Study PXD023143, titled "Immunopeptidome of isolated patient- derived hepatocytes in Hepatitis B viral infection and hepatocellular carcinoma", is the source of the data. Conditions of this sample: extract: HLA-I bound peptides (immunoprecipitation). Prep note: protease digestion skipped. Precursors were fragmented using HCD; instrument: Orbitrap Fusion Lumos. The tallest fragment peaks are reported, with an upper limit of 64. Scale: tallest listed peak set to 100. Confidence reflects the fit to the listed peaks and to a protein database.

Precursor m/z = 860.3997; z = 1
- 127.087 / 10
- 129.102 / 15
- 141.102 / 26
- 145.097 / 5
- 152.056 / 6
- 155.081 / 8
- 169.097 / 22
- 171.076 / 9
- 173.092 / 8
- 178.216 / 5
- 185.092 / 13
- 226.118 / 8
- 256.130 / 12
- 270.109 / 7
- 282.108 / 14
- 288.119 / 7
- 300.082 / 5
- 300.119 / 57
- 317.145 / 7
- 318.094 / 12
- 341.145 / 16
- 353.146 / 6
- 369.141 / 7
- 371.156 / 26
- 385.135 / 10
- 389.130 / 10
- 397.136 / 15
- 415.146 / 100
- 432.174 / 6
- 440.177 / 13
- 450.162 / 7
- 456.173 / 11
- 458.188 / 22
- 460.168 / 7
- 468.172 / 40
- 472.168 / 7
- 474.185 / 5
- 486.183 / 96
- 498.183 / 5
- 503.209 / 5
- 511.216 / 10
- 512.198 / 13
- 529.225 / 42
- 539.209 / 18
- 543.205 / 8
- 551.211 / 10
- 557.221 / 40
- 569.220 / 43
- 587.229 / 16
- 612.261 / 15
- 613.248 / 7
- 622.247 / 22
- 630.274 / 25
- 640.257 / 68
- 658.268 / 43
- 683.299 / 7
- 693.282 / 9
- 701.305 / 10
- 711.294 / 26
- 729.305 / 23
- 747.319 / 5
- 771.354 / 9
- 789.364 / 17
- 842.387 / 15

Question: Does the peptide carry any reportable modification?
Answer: No reportable modification.

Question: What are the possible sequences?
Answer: APSDDATAL, secure

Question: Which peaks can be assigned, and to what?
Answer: 141.10 a2; 145.10 internal AT-CO; 155.08 internal AT-H2O; 169.10 b2; 173.09 internal AT; 185.09 internal PS; 256.13 b3; 270.11 internal DAT-H2O; 282.11 internal PSD-H2O; 288.12 internal DAT; 300.08 internal SDD-H2O; 300.12 internal PSD; 318.09 internal SDD; 353.15 b4-H2O; 371.16 b4; 389.13 internal SDDA; 415.15 internal PSDD; 458.19 a5; 468.17 b5-H2O; 486.18 b5; 529.23 a6; 539.21 b6-H2O; 557.22 b6; 587.23 internal PSDDAT; 630.27 a7; 640.26 b7-H2O; 658.27 b7; 711.29 b8-H2O; 729.31 b8; 771.35 y8-H2O; 789.36 y8; 842.39 parent-H2O

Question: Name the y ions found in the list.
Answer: y8.

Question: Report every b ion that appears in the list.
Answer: b2, b3, b4, b5, b6, b7 and b8.

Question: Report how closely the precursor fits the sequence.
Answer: The deviation from the calculated m/z of 860.3996 is +0.1 ppm.